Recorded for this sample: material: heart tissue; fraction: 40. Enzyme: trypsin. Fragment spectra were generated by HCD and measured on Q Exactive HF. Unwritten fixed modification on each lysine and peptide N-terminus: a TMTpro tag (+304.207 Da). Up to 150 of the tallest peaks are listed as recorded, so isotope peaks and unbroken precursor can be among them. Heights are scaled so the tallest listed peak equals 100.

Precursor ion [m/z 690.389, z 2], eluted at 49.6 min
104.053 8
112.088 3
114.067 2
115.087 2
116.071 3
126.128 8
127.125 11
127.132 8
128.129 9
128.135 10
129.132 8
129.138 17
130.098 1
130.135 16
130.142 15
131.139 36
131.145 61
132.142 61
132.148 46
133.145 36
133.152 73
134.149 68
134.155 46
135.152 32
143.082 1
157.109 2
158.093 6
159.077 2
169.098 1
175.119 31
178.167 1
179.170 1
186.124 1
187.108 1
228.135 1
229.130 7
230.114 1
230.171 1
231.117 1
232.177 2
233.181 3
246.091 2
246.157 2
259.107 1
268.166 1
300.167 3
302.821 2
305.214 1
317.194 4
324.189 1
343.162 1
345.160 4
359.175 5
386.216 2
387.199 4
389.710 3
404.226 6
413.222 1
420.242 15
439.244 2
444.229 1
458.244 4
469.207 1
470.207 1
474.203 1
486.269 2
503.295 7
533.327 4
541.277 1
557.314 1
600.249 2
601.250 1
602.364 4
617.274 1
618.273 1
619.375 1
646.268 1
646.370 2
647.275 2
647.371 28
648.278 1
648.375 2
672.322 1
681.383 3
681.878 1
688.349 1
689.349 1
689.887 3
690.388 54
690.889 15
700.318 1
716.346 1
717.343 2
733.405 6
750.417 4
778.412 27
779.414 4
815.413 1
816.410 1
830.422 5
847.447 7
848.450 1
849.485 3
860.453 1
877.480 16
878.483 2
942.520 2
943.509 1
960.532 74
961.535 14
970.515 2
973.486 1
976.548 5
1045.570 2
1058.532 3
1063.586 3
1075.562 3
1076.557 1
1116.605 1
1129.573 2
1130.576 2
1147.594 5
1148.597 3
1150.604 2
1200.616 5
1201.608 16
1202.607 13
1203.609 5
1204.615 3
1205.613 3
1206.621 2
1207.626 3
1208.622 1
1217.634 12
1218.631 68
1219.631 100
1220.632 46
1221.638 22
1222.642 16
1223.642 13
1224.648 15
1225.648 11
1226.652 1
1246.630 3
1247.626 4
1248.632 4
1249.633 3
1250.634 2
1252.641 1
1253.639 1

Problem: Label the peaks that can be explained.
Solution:
175.119	y1
246.157	y2
317.194	y3
404.226	y4
503.295	y5
602.364	y6
733.405	y7
847.447	y8
960.532	y9
420.242	b1
533.327	b2
647.371	b3
778.412	b4
877.480	b5
976.548	b6
1063.586	b7
157.109	y1-H2O
158.093	y1-NH3
229.130	y2-NH3
300.167	y3-NH3
386.216	y4-H2O
387.199	y4-NH3
486.269	y5-NH3
830.422	y8-NH3
942.520	y9-H2O
943.509	y9-NH3
860.453	b5-NH3
1045.570	b7-H2O
1116.605	b8-H2O
619.375	a3
750.417	a4
849.485	a5
681.383	prec-H2O++
690.388	prec++
115.087	AA-CO internal
143.082	AA internal
159.077	SA internal
169.098	VS-H2O internal
187.108	VS internal
228.135	LN internal
230.114	SAA internal
231.117	MV internal
246.091	NM internal
345.160	NMV internal
359.175	LNM internal
444.229	NMVV internal
458.244	LNMV internal
104.053	M immonium
112.088	R-NH3 immonium
305.214	tag ion
126.128	reporter
127.125	reporter
127.132	reporter
128.129	reporter
128.135	reporter
129.132	reporter
129.138	reporter
130.135	reporter
130.142	reporter
131.139	reporter
131.145	reporter
132.142	reporter
132.148	reporter
133.145	reporter
133.152	reporter
134.149	reporter
134.155	reporter
135.152	reporter
648.375	b3 M+1
681.878	prec-H2O++ M+1
690.889	prec++ M+1
779.414	b4 M+1
848.450	y8 M+1
878.483	b5 M+1
961.535	y9 M+1

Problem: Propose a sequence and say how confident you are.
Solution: DLNMVVSAAR (prob. 99%)

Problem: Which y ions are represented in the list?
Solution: y1, y2, y3, y4, y5, y6, y7, y8 and y9.

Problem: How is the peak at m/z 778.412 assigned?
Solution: You are looking at b4 at m/z 778.412, which corresponds to the first 4 residues (DLNM), charge 1+.